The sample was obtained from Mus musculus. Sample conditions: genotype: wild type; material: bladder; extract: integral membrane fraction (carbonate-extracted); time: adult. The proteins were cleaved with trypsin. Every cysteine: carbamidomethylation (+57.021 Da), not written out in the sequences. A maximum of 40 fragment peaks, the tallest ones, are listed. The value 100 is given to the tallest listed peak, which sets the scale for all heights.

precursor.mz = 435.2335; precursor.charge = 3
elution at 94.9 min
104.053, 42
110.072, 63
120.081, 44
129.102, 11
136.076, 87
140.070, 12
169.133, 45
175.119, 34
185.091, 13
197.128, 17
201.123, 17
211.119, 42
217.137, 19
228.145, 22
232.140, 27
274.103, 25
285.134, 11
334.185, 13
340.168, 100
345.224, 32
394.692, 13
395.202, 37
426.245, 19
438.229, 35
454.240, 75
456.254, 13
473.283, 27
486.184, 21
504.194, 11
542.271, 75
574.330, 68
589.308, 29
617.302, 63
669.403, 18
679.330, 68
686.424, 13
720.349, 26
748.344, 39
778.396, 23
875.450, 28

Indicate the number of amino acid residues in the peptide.
Its length is 12 residues.

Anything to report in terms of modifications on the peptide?
No reportable modification.

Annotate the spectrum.
175.119 y1 +R | 232.140 y2 +G | 345.224 y3 +I | 473.283 y4 +Q | 574.330 y5 +T | 504.194 b5 | 456.254 y4-NH3 | 669.403 y6-H2O | 486.184 b5-H2O

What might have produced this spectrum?
ETSADILTQIGR [99%]

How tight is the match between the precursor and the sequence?
m/z (calc) = 435.2333; error = +0.6 ppm.

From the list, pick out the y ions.
y1, y2, y3, y4 and y5.